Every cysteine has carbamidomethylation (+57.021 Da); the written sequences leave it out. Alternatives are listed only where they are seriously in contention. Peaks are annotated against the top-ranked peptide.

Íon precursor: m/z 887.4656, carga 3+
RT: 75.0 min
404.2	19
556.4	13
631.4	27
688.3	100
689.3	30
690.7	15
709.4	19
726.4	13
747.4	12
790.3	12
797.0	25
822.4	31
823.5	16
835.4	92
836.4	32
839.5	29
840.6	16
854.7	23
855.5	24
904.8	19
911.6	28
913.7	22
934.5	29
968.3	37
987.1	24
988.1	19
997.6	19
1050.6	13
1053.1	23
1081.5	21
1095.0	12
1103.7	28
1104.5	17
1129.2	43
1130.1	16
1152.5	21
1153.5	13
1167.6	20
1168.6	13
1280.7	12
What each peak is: y3 at 404.2; b5 at 556.4; y5 at 631.4; y6 at 688.3; y6 13C at 689.3; y12++ or b14++ at 690.7; b7-NH3 at 709.4; b7 at 726.4; y13++ at 747.4; b16++ at 790.3; y14++ at 797.0; b8-NH3 at 822.4; b8-NH3 13C at 823.5; y7 at 835.4; y7 13C at 836.4; b8 at 839.5; b8 13C at 840.6; y17++ at 911.6; b18++ at 913.7; y8 at 934.5; y18++ at 968.3; b19++ at 987.1; b10 at 997.6; b11-H2O at 1050.6; y20++ at 1053.1; y9 at 1081.5; y21++ at 1103.7; b22++ at 1129.2; y10 at 1152.5; y10 13C at 1153.5; b12 at 1167.6; b12 13C at 1168.6; y11 at 1280.7
Best match: LNNITGLLGTAVNVQAM[Oxidation]VFGNINDR - 0.99
Chemical formula: C114H190N34O37S; Calculated monoisotopic mass: 2659.3752 Da; Bonds covered: 15 of 24; Protein match: pyruvate, phosphate dikinase (TCDM_00696, V5BBD4); Protein positions: 231-255; Organism: Trypanosoma cruzi

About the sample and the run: Biological source: Trypanosoma cruzi Dm28c. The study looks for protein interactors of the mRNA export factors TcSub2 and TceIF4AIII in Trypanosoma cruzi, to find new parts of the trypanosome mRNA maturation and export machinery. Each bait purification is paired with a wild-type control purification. Recorded for this sample: strain: Dm28c; treatment: pull-down bait TcSub2. The enzyme used for digestion was trypsin. MS used: LTQ Orbitrap XL ETD. The fragment scans are low resolution (about ±0.5 m/z).